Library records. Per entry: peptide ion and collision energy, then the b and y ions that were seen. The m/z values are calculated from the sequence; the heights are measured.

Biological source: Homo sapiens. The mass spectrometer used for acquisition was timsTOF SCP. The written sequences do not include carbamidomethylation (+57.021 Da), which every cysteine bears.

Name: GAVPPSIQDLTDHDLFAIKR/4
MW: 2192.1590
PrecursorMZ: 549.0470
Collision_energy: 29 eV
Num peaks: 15
303.214 13 y2
325.187 38 b4
416.298 56 y3
487.335 100 y4
500.290 44 y8^2
608.328 34 y10^2
634.404 29 y5
664.870 55 y11^2
722.383 37 y12^2
747.488 28 y6
786.412 14 y13^2
842.954 34 y14^2
862.515 31 y7
886.471 59 y15^2
934.997 29 y16^2

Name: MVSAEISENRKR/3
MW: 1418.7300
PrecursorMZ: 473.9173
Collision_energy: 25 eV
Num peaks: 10
287.183 28 y4^2
303.214 16 y2
451.762 11 y7^2
459.315 28 y3
516.283 73 y8^2
551.802 36 y9^2
573.358 31 y4
595.318 100 y10^2
644.852 42 y11^2
789.433 28 y6

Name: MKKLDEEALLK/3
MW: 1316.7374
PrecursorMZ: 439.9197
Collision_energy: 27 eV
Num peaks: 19
260.197 100 y2
308.678 64 b5^2
373.199 48 b6^2
373.281 51 y3
388.238 40 b3
437.721 15 b7^2
444.318 61 y4
473.239 54 b8^2
501.322 44 b4
529.781 30 b9^2
529.808 63 y9^2
573.361 46 y5
593.856 35 y10^2
702.403 31 y6
745.391 17 b6
817.430 35 y7
930.514 14 y8
945.471 28 b8
1058.555 19 b9

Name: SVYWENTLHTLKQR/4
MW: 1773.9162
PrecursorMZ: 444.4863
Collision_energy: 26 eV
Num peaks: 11
303.178 46 y2
391.735 91 y6^2
431.272 96 y3
448.277 81 y7^2
544.357 53 y4
555.823 93 y9^2
620.344 65 y10^2
645.404 100 y5
713.383 63 y11^2
782.463 37 y6
996.595 60 y8

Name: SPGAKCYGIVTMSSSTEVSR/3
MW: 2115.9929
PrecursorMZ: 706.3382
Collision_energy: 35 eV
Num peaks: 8
361.219 27 y3
441.246 78 b5
591.310 100 y5
678.342 42 y6
765.374 100 y7
821.361 52 b8
852.406 64 y8
934.445 29 b9

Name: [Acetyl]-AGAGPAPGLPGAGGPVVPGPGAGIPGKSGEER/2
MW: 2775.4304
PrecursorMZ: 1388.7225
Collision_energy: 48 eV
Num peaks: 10
299.135 65 b4
396.188 80 b5
467.225 97 b6
564.278 47 b7
577.258 82 y5
705.353 33 y6
734.383 100 b9
762.374 70 y7
859.427 79 y8
1408.718 14 y15

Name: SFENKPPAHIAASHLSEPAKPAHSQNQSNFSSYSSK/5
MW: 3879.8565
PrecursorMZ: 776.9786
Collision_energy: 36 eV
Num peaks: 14
321.177 48 y3
484.240 29 y4
504.749 79 b9^2
561.291 100 b10^2
571.272 41 y5
606.288 73 b5
658.304 64 y6
675.844 62 b13^2
703.341 38 b6
744.373 63 b14^2
800.853 70 y14^2
805.373 38 y7
884.898 49 y16^2
1248.549 35 y11

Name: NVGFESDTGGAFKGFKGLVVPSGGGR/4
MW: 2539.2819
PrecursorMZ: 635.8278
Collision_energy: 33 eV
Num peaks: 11
265.638 71 y6^2
346.183 37 y4
418.208 38 b4
433.215 44 y5
530.268 100 y6
629.337 33 y7
679.899 73 y14^2
728.405 18 y8
898.510 48 y10
1026.605 31 y11
1062.048 56 y22^2

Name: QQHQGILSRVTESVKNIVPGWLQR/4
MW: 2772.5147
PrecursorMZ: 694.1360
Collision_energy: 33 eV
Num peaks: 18
257.124 4 b2
378.711 50 y6^2
394.183 29 b3
416.262 22 y3
428.245 30 y7^2
484.787 6 y8^2
522.242 13 b4
602.341 12 y4
605.856 28 y10^2
659.362 27 y5
689.365 32 b12^2
732.881 15 b13^2
756.415 100 y6
763.428 15 y13^2
782.416 24 b14^2
846.463 24 b15^2
855.484 12 y7
903.484 27 b16^2

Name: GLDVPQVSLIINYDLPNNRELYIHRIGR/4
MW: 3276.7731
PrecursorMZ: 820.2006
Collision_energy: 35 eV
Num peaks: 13
286.140 100 b3
345.224 51 y3
385.208 88 b4
482.261 69 b5
610.320 62 b6
638.385 21 y5
709.388 58 b7
751.469 74 y6
819.453 49 y13^2
875.995 51 y14^2
933.508 62 y15^2
1128.603 49 y18^2
1185.146 79 y19^2

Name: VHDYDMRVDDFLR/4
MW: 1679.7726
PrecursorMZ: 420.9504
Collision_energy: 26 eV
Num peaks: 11
237.135 71 b2
288.203 42 y2
352.162 100 b3
435.271 28 y3
459.200 95 b7^2
515.225 31 b4
526.271 64 y8^2
550.298 21 y4
566.248 22 b9^2
623.761 78 b10^2
630.252 23 b5

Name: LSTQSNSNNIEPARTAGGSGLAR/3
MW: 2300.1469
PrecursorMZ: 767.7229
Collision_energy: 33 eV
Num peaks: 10
430.230 73 b4
557.310 100 y12^2
617.337 52 y7
621.831 88 y13^2
792.416 12 y16^2
835.932 69 y17^2
892.954 81 y18^2
936.470 58 y19^2
1051.023 75 y21^2
1059.506 33 b10

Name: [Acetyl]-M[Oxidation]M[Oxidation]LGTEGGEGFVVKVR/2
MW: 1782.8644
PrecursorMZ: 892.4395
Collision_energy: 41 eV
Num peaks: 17
274.187 51 y2
337.089 100 b2
402.282 16 y3
450.173 19 b3
501.351 38 y4
507.194 41 b4
600.419 19 y5
608.242 30 b5
737.284 54 b6
747.488 49 y6
794.306 21 b7
804.509 46 y7
933.552 32 y8
990.573 46 y9
1047.595 27 y10
1176.637 22 y11
1334.706 21 y13

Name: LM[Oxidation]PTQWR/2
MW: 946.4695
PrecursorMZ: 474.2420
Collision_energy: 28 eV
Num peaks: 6
261.127 19 b2
361.198 30 y2
459.227 28 b4
489.257 25 y3
590.305 34 y4
687.357 100 y5